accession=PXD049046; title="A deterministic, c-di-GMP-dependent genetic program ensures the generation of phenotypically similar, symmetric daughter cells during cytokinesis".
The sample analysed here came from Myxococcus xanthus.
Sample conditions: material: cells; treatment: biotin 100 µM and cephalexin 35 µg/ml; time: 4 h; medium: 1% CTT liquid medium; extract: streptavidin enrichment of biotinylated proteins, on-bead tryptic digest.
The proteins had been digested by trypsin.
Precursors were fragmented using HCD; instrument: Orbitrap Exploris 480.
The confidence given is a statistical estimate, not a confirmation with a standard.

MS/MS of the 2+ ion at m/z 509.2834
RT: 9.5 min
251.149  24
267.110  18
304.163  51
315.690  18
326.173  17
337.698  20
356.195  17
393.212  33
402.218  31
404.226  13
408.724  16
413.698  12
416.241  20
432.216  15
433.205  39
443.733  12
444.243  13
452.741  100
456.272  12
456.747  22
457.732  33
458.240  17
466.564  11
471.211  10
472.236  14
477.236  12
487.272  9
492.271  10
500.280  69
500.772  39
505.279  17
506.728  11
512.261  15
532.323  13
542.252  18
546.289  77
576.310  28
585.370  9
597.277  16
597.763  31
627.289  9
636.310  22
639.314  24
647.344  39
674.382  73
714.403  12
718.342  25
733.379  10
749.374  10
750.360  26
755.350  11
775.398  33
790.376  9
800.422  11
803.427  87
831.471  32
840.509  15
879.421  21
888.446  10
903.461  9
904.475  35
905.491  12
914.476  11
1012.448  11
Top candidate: LTEKIEER [confident]
Elemental formula: C43H76N12O16
Calculated mass: 1016.5502 Da
Mass error: +2.0 ppm
Explained intensity: 46%
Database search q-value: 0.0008
Source protein: Nucleoid-associated protein MXAN_1931 (MXAN_1931, Q1DAZ8)
Protein positions: 16-23
Species: Myxococcus xanthus
Observed mass: 1016.552 Da
Ion assignments:
251.149  24 = ?
267.110  18 = ?
304.163  51 = y2
315.690  18 = ?
326.173  17 = b3-H2O
337.698  20 = y5^2
356.195  17 = ?
393.212  33 = y6-H2O^2
402.218  31 = y6^2
404.226  13 = ?
408.724  16 = ?
413.698  12 = ?
416.241  20 = ?
432.216  15 = ?
433.205  39 = y3
443.733  12 = y7-H2O^2
444.243  13 = ?
452.741  100 = y7^2
456.272  12 = ?
456.747  22 = ?
457.732  33 = ?
458.240  17 = ?
466.564  11 = ?
471.211  10 = ?
472.236  14 = ?
477.236  12 = ?
487.272  9 = ?
492.271  10 = ?
500.280  69 = parent-H2O^2
500.772  39 = parent-NH3^2
505.279  17 = ?
506.728  11 = ?
512.261  15 = ?
532.323  13 = ?
542.252  18 = ?
546.289  77 = y4
576.310  28 = ?
585.370  9 = b5
597.277  16 = ?
597.763  31 = ?
627.289  9 = ?
636.310  22 = ?
639.314  24 = ?
647.344  39 = ?
674.382  73 = y5
714.403  12 = b6
718.342  25 = ?
733.379  10 = ?
749.374  10 = ?
750.360  26 = ?
755.350  11 = ?
775.398  33 = ?
790.376  9 = ?
800.422  11 = ?
803.427  87 = y6
831.471  32 = ?
840.509  15 = ?
879.421  21 = ?
888.446  10 = ?
903.461  9 = ?
904.475  35 = y7
905.491  12 = ?
914.476  11 = ?
1012.448  11 = ?
Apparently also in the isolation window: TTIQAADAQDHAER (3+), giving b4 444.24, y4 512.26, y5 627.29, y9 1012.45